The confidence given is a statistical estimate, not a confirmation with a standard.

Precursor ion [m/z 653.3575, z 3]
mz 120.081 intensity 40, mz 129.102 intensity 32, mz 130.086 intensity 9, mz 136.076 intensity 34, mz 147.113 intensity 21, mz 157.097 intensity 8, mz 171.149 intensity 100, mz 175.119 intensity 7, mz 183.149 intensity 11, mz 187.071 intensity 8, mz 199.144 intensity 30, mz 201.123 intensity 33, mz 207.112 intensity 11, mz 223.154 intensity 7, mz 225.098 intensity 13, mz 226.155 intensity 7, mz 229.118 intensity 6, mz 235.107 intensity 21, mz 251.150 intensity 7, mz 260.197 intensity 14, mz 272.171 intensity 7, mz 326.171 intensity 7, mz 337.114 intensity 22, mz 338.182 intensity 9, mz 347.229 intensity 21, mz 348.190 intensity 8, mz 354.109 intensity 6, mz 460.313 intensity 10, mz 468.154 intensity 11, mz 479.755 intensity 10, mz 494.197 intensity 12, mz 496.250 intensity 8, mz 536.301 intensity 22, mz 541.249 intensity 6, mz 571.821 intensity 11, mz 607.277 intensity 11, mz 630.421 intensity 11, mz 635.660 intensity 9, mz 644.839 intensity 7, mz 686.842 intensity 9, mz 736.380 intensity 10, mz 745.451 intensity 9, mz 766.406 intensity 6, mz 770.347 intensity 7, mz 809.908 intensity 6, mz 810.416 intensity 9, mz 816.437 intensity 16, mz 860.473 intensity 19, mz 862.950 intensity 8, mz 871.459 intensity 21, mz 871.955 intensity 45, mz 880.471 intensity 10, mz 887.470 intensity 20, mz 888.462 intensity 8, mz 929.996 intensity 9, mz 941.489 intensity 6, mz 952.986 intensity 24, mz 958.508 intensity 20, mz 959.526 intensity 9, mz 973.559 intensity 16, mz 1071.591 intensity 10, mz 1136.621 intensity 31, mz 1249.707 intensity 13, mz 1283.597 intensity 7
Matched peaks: 147.113 = y1 | 260.197 = y2 | 347.229 = y3 | 460.313 = y4 | 630.421 = y6 | 745.451 = y7 | 860.473 = y8 | 973.559 = y9 | 1136.621 = y10 | 1249.707 = y11 | 816.437 = y15++ | 880.471 = y16++ | 929.996 = y17++ | 199.144 = b2 | 129.102 = y1-H2O | 130.086 = y1-NH3 | 871.459 = y16-H2O++ | 871.955 = y16-NH3++ | 171.149 = a2 | 201.123 = int. IS | 223.154 = int. HI-CO | 225.098 = int. SH | 229.118 = int. ID | 251.150 = int. HI | 338.182 = int. SHI | 136.076 = immonium Y
Rank 1: VVQTGSHIYIDDGLISLK (confidence 99%)
Calculated mass: 1957.0520 Da; Precursor error: -0.7 ppm; Share of listed intensity explained: 56%; Cleavages seen: 13 of 17; Measured neutral mass: 1957.051 Da

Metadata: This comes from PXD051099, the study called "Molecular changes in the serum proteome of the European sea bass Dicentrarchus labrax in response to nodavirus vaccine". The sample was prepared from Dicentrarchus labrax. Experimental condition: material: blood serum. Proteolysis was carried out with trypsin. Instrument for these spectra: Orbitrap Exploris 480.